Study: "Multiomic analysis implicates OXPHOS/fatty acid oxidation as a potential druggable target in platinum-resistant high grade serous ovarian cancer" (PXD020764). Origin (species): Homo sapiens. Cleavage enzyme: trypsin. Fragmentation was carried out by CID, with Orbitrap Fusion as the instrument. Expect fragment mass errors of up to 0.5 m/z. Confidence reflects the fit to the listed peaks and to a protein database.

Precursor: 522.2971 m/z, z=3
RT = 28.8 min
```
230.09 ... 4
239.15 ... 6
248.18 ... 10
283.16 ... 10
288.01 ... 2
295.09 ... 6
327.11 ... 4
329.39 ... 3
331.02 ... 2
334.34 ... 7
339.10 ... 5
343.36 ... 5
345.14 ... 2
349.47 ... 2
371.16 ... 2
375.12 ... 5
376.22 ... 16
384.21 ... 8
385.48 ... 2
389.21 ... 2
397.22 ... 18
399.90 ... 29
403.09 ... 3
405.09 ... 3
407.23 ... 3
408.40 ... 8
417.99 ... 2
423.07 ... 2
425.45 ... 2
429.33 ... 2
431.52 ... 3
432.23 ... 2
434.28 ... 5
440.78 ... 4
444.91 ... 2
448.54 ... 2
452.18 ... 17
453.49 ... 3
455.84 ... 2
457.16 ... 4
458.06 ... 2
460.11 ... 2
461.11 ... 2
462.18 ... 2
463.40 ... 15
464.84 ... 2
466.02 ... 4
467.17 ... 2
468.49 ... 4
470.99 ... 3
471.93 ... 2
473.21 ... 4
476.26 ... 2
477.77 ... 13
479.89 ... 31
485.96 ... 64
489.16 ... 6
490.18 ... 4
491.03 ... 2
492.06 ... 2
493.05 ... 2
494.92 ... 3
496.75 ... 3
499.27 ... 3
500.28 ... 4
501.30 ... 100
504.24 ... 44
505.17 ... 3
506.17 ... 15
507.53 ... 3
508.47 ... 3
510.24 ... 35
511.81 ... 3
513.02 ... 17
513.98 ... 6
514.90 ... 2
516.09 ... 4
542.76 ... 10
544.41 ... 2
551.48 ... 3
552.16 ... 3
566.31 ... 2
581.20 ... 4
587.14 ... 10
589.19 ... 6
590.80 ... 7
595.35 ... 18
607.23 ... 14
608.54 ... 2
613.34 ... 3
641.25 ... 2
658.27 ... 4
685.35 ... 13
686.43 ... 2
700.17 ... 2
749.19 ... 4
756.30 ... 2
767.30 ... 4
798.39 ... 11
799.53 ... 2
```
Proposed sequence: [TMT6plex]-TPSK[Acetyl]LC[Carbamidomethyl]SGSK[TMT6plex]
Confidence: 0.90
Elemental formula: C61[13C]8H119N15[15N]2O21S
Intensity explained: 23%
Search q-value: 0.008
Residues the ladder does not order: T1-K4, S7-G8
Assignments: 376.22 y1 | 384.21 y5²⁺ | 399.90 b5²⁺ | 463.40 y2 | 479.89 b6²⁺ | 542.76 b8-H2O²⁺ | 595.35 b9²⁺ | 607.23 y4 | 685.35 b4 | 686.43 b4+i | 767.30 y5 | 798.39 b5 | 799.53 b5+i